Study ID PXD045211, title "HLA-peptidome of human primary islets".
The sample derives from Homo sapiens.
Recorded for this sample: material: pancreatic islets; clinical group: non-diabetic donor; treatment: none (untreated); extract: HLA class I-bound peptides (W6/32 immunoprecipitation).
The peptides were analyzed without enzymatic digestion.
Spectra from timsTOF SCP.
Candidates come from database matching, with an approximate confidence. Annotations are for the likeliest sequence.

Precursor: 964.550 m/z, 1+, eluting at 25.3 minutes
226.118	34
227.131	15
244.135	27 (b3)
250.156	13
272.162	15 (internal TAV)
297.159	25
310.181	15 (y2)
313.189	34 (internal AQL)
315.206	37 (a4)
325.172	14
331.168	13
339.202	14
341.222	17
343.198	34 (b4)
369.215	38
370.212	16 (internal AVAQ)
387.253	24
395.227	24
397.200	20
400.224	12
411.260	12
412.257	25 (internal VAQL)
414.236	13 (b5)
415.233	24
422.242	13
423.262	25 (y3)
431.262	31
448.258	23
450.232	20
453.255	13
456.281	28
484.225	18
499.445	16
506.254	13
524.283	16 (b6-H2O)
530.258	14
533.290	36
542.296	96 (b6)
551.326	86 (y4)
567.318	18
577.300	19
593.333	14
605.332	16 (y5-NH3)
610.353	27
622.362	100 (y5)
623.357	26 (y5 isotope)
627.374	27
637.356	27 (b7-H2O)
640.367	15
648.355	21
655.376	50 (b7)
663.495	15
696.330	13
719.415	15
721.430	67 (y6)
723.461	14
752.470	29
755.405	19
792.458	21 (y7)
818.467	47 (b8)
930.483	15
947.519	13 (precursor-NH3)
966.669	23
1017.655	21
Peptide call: ATAVAQLYK
Est. probability: 99%
Next best: -
Backbone bonds with an ion: 7 of 8
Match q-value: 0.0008
Observed mass: 963.543 Da